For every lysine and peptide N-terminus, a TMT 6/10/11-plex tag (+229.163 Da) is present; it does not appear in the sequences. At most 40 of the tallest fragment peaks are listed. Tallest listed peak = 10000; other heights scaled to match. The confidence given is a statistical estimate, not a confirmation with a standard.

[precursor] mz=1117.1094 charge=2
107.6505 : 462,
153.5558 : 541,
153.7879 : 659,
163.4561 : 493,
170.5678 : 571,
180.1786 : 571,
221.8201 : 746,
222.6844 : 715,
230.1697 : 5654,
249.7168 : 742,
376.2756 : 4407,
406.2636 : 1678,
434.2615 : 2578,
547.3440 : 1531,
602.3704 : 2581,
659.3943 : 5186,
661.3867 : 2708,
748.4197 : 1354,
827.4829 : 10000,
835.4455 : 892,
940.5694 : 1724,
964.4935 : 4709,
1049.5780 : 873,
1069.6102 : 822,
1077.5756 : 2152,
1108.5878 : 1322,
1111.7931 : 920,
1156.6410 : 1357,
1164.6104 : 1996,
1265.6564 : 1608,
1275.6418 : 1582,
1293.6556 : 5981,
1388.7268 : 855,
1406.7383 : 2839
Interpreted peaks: 376.28 [y1 +K], 602.37 [y3 +PE], 659.39 [y4 +G], 827.48 [y6 +PA], 940.57 [y7 +L], 1069.61 [y8 +E], 1156.64 [y9 +S], 434.26 [b2 +GF], 547.34 [b3 +L], 661.39 [b4 +N], 748.42 [b5 +S], 835.45 [b6 +S], 964.49 [b7 +E], 1077.58 [b8 +L], 1164.61 [b9 +S], 1293.66 [b10 +E], 1406.74 [b11 +L], 1275.64 [b10-H2O], 1388.73 [b11-H2O], 406.26 [a2], 1049.58 [a8], 1265.66 [a10], 1108.59 [prec-NH3++], 230.17 [cleaved tag]
Candidates, best first:
* GFLNSSELSELPAGPEK, 99%
Modified residues: only the fixed ones; Formula: C94[13C]8H163N21[15N]2O32; Calculated mass: 2232.2044 Da; Error: -0.0 ppm; Share of listed intensity explained: 91%; Protein match: Elongation factor Ts, mitochondrial (TSFM, A0A8C0MDT7); Species: Canis lupus; Order not fixed by the main ion series: G1-F2, P12-A13, P15-E16

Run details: Species sampled: Canis lupus familiaris. Conditions of this sample: strain: MDCK-II. The proteins were cleaved with trypsin. The mass spectrometer used for acquisition was Orbitrap Fusion Lumos.